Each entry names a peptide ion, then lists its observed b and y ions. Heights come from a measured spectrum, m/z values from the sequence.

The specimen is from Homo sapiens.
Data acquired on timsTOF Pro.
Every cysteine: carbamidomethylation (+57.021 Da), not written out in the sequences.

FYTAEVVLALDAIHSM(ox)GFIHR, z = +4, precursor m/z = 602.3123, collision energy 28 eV
BEGIN PEAKS
311.139 [11] b2
500.743 [36] y8++
557.285 [49] y9++
650.317 [100] y11++
706.859 [67] y12++
711.335 [41] b6
742.377 [68] y13++
776.387 [41] y6
798.919 [60] y14++
810.403 [43] b7
863.419 [82] y7
1000.478 [19] y8
END PEAKS

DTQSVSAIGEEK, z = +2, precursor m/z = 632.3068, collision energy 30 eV
BEGIN PEAKS
217.082 [42] b2
276.155 [54] y2
345.140 [49] b3
405.198 [56] y3
432.173 [11] b4
462.219 [59] y4
575.304 [27] y5
646.341 [46] y6
689.310 [40] b7
733.373 [100] y7
802.394 [12] b8
832.441 [53] y8
919.473 [68] y9
1047.532 [61] y10
1148.579 [41] y11
END PEAKS

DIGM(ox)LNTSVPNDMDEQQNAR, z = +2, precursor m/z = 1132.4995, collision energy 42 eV
BEGIN PEAKS
546.259 [15] b5
616.316 [97] y5
761.350 [70] b7
947.450 [16] b9
991.426 [43] y8
1317.549 [100] y11
END PEAKS

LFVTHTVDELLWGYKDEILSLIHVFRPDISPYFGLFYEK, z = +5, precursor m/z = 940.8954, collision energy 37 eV
BEGIN PEAKS
261.160 [37] b2
276.155 [25] y2
360.228 [10] b3
439.219 [30] y3
521.764 [29] b9++
578.306 [27] b10++
582.292 [100] y9++
586.287 [29] y4
598.335 [39] b5
699.371 [29] y5
699.382 [30] b6
727.888 [42] b12++
756.393 [44] y6
756.398 [33] b13++
798.451 [52] b7
837.930 [36] b14++
903.461 [41] y7
913.478 [26] b8
939.975 [39] y15++
989.509 [41] y16++
1042.520 [40] b9
1058.039 [48] y17++
1066.524 [15] y8
1080.554 [26] b18++
1114.581 [30] y18++
1137.096 [33] b19++
1155.604 [23] b10
1163.577 [33] y9
1180.612 [39] b20++
1214.639 [38] y20++
1237.154 [29] b21++
1268.688 [31] b11
1271.181 [19] y21++
1293.696 [10] b22++
1327.723 [31] y22++
1363.693 [30] y11
END PEAKS

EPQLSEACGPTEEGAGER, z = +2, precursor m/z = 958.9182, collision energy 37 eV
BEGIN PEAKS
361.183 [76] y3
432.220 [100] y4
618.284 [75] y6
747.327 [86] y7
755.357 [55] b7
945.427 [62] y9
1002.449 [49] y10
1162.479 [31] y11
1170.510 [19] b11
1233.516 [37] y12
END PEAKS

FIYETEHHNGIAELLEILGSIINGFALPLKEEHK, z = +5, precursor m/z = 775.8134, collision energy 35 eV
BEGIN PEAKS
634.854 [50] y11++
691.875 [100] y12++
783.436 [50] y6
827.897 [16] b14++
876.986 [73] y16++
933.528 [87] y17++
1211.678 [23] y10
END PEAKS